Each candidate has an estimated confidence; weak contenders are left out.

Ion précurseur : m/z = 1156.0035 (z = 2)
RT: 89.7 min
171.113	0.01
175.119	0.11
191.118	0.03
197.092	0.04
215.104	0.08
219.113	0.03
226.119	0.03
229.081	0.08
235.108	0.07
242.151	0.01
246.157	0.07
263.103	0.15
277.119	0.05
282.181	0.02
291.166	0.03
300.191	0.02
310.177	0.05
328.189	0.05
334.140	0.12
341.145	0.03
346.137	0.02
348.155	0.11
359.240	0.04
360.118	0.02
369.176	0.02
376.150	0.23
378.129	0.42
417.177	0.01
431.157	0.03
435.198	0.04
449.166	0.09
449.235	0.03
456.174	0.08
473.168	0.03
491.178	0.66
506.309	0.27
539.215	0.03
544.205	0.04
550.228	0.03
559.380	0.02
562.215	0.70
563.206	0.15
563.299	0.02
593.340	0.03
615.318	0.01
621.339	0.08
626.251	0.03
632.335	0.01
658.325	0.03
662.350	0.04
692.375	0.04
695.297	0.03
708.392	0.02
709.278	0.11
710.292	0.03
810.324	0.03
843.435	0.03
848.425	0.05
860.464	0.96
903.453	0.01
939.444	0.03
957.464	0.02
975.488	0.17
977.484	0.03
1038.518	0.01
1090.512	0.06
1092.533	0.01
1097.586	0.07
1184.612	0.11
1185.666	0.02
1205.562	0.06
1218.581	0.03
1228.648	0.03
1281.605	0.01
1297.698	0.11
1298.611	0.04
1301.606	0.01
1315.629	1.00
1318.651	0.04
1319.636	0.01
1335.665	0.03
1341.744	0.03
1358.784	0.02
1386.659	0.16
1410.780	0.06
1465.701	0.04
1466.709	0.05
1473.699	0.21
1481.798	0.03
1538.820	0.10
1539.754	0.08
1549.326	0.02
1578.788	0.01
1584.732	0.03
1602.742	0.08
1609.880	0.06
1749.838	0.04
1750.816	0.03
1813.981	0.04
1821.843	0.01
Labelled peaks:
- 175.119: y1
- 191.118: AF-CO internal
- 219.113: AF internal
- 226.119: PQ internal
- 229.081: b2
- 235.108: DF-CO internal
- 246.157: y2
- 263.103: DF internal
- 277.119: FE internal
- 334.140: FDA internal
- 341.145: PQD internal
- 348.155: a3
- 359.240: y3
- 376.150: b3
- 378.129: DFD internal
- 449.166: DFDA internal
- 456.174: PQDD internal
- 473.168: b4-H2O
- 491.178: b4
- 506.309: y4
- 544.205: b5-H2O
- 562.215: b5
- 615.318: PAADFL internal
- 621.339: y5
- 658.325: y12++
- 692.375: y6
- 709.278: b6
- 843.435: y8-NH3
- 860.464: y8
- 975.488: y9
- 1090.512: y10
- 1218.581: y11
- 1298.611: y12-NH3
- 1315.629: y12
- 1386.659: y13
- 1473.699: y14
- 1584.732: y15-H2O
- 1602.742: y15
Peptide candidates:
  (ac)-ADFDAFESAPQDDPAADFLAR, 90%
Elemental formula: C102H143N25O37 | Calculated mass: 2310.0077 Da | Precursor mass error: -6.6 ppm | Share of listed intensity explained: 74% | Cleavages seen: 18 of 20 | Taxon: Dreissena polymorpha

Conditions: The sample analysed here came from Dreissena polymorpha. Digestion: trypsin. Data were collected on Q Exactive.